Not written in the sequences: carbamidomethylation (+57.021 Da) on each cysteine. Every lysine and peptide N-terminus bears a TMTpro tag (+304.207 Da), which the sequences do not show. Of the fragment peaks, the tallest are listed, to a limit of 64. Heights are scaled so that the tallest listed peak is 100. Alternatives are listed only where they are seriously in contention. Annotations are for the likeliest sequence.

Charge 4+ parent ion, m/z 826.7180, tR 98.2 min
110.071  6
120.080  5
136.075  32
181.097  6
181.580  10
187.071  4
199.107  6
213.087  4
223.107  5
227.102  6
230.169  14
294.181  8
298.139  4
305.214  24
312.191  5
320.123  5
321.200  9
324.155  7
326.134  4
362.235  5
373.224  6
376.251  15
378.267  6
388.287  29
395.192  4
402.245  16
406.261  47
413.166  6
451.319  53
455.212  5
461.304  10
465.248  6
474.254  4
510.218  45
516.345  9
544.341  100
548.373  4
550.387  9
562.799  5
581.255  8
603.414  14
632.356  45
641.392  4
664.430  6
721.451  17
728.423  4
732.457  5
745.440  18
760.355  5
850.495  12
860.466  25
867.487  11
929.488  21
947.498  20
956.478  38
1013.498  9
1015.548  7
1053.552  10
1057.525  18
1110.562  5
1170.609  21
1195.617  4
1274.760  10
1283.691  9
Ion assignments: 451.32 y1, 550.39 y2, 664.43 y3, 721.45 y4, 850.50 y5, 1274.76 y9, 406.26 b1, 632.36 b3, 745.44 b4, 860.47 b5, 947.50 b6, 1110.56 b7, 1015.55 b13^2, 929.49 b6-H2O, 1283.69 b18-NH3^2, 378.27 a1, 294.18 internal-PTL-H2O, 312.19 internal-PTL, 455.21 internal-PEID, 603.41 internal-GLK, 732.46 internal-EGLK, 136.08 immonium Y, 305.21 whole tag
Best match: TPEIDSYSTEGLKPTLLEGNVK
Chance of being right: 99%
Modifications: only the fixed ones; Elemental formula: C129[13C]21H246N28[15N]6O47; Mass error: -0.1 ppm; Share of listed intensity explained: 45%; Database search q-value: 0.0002; Protein match: ATP-dependent translocase ABCB1 (Abcb1b, P06795); Location: 1013-1034; Observed mass: 3302.843 Da; Order not fixed by the main ion series: P2-E3, S8-K13, P14-L17

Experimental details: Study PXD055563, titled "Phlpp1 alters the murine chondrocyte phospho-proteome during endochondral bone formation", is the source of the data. In terms of species, the sample is from Mus musculus. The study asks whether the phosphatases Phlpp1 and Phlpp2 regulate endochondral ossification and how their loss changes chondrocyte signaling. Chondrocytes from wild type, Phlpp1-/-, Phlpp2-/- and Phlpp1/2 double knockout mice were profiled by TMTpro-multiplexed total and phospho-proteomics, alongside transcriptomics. Conditions of this sample: material: chondrocytes; extract: total protein (unenriched); fraction: 04. The peptides result from digestion with trypsin. The spectra were recorded on Orbitrap Fusion Lumos.